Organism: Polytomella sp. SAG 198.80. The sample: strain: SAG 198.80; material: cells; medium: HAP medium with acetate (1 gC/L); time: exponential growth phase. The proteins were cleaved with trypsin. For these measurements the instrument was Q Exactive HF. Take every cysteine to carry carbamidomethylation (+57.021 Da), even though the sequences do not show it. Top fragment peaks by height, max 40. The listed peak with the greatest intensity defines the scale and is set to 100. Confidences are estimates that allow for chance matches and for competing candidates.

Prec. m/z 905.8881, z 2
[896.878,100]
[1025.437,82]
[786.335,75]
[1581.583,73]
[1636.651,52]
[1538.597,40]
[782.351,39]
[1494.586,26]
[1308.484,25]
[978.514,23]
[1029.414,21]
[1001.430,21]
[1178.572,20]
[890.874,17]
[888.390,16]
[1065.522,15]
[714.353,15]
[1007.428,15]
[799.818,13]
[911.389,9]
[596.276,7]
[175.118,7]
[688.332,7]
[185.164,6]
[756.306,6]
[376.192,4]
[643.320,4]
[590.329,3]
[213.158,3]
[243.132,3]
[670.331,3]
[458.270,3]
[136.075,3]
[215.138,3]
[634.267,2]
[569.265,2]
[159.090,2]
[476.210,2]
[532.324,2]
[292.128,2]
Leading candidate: LVSWYDNEWGYSNR and a sodium ion in place of a proton (+21.982 Da), position not fixed by the fragments
Confidence: strong
Interpreted peaks: 896.878 is parent-H2O^2, 1025.437 is y8, 786.335 is b6, 1581.583 is y12-NH3, 1636.651 is b13, 782.351 is y6, 1308.484 is y10-NH3, 1029.414 is b8, 1001.430 is a8, 1007.428 is y8-H2O, 799.818 is y12^2, 911.389 is y7, 596.276 is y5, 175.118 is y1, 185.164 is a2, 756.306 is y11^2, 376.192 is y3, 213.158 is b2, 136.075 is imm. Y, 159.090 is imm. W